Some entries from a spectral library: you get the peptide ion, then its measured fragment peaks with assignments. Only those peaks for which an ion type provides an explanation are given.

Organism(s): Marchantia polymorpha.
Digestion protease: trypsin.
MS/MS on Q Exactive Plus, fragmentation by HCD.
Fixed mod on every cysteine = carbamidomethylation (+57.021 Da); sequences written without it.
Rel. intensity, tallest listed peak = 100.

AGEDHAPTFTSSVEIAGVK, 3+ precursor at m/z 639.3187
(120.081,100) [imm F]
(129.102,14) [y1-H2O]
(147.113,16) [y1]
(221.128,15) [TF-CO internal]
(231.113,25) [TF-H2O internal]
(249.123,16) [TF internal]
(303.201,15) [y3]
(374.239,16) [y4]
(487.323,16) [y5]
(505.220,10) [b10-H2O^2+]
(510.193,8) [b5]
(514.227,8) [b10^2+]
(581.230,38) [b6]
(715.429,18) [y7]
(761.321,15) [b8-H2O]
(779.329,25) [b8]
(889.499,44) [y9]
(926.400,23) [b9]
(990.547,15) [y10]
Probability: 0.99

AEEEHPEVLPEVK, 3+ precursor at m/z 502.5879
(102.055,39) [imm E]
(110.071,35) [imm H]
(129.102,42) [y1-H2O]
(130.086,24) [y1-NH3]
(147.113,91) [y1]
(173.092,100) [a2]
(201.087,35) [b2]
(246.180,45) [y2]
(455.766,15) [y8^2+]
(472.275,53) [y4]
(524.293,21) [y9^2+]
(644.333,24) [y11-H2O^2+]
(653.337,32) [y11^2+]
(708.855,15) [y12-H2O^2+]
(717.858,23) [y12^2+]
(910.524,67) [y8]
Probability: 0.99

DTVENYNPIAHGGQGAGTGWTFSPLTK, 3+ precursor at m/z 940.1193
(147.112,12) [y1]
(159.091,21) [imm W]
(189.087,27) [a2]
(199.071,31) [b2-H2O]
(201.123,15) [TV internal]
(217.081,55) [b2]
(229.118,22) [VE internal]
(248.160,23) [y2]
(278.113,13) [NY internal]
(298.139,100) [b3-H2O]
(316.149,23) [b3]
(402.176,12) [GTGW internal]
(445.191,22) [b4]
(458.296,76) [y4]
(545.329,39) [y5]
(692.399,28) [y6]
(722.299,20) [b6]
(793.444,45) [y7]
(851.417,19) [y17^2+]
(886.938,17) [y18^2+]
(979.524,18) [y8]
(983.000,15) [y20-H2O^2+]
(992.007,80) [y20^2+]
(1036.545,38) [y9]
(1040.517,16) [y21-NH3^2+]
(1049.029,47) [y21^2+]
(1130.561,27) [y22^2+]
(1137.587,15) [y10]
(1187.582,43) [y23^2+]
(1194.614,39) [y11]
(1243.106,16) [y24-H2O^2+]
(1252.107,47) [y24^2+]
(1322.676,21) [y13]
(1564.771,17) [y16]
Probability: 0.99

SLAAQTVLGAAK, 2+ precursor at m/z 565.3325
(101.071,7) [imm Q]
(129.102,13) [y1-H2O]
(143.081,6) [AA internal]
(173.128,100) [a2]
(201.123,67) [b2]
(218.149,6) [y2]
(242.149,12) [LGA internal]
(272.160,31) [b3]
(346.208,17) [y4]
(459.290,15) [y5]
(558.361,10) [y6]
(659.407,29) [y7]
(770.437,11) [y8-NH3]
(787.466,17) [y8]
(858.502,25) [y9]
(929.538,39) [y10]
Probability: 0.99